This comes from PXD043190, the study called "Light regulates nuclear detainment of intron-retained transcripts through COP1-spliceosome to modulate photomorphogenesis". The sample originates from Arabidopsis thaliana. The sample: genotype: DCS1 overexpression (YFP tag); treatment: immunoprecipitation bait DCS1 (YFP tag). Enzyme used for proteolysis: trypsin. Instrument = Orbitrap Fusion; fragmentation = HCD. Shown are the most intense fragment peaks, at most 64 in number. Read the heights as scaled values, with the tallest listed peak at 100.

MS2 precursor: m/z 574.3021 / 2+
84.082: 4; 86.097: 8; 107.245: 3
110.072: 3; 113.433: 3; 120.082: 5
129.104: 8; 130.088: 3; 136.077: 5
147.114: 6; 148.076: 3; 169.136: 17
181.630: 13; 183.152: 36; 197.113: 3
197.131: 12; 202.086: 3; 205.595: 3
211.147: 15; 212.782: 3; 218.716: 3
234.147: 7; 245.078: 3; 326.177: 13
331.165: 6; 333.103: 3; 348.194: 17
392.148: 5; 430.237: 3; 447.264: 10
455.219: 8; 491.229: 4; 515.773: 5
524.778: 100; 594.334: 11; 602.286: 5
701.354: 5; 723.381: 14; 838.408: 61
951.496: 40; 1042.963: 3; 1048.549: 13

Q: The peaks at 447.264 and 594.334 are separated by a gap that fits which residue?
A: Observed 147.070, residue mass 147.068, matched to phenylalanine (F).

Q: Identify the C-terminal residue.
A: Lysine, i.e. K.

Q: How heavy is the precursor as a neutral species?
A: Applying (m/z − 1.00728) × 2 yields 1146.590 Da.

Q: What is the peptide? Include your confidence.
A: VPLDEFVNSK - firm, 99%

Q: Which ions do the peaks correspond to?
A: 84.082 [K-NH3 immonium]; 86.097 [L/I immonium]; 120.082 [F immonium]; 129.104 [y1-H2O]; 130.088 [y1-NH3]; 147.114 [y1]; 169.136 [a2]; 183.152 [internal PL-CO]; 197.131 [b2]; 202.086 [internal NS]; 211.147 [internal PL]; 234.147 [y2]; 326.177 [internal PLD]; 331.165 [y3-NH3]; 348.194 [y3]; 430.237 [y4-NH3]; 447.264 [y4]; 455.219 [internal PLDE]; 515.773 [y9-H2O^2]; 524.778 [y9^2]; 594.334 [y5]; 701.354 [b6]; 723.381 [y6]; 838.408 [y7]; 951.496 [y8]; 1048.549 [y9]

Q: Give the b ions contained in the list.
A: b2 and b6.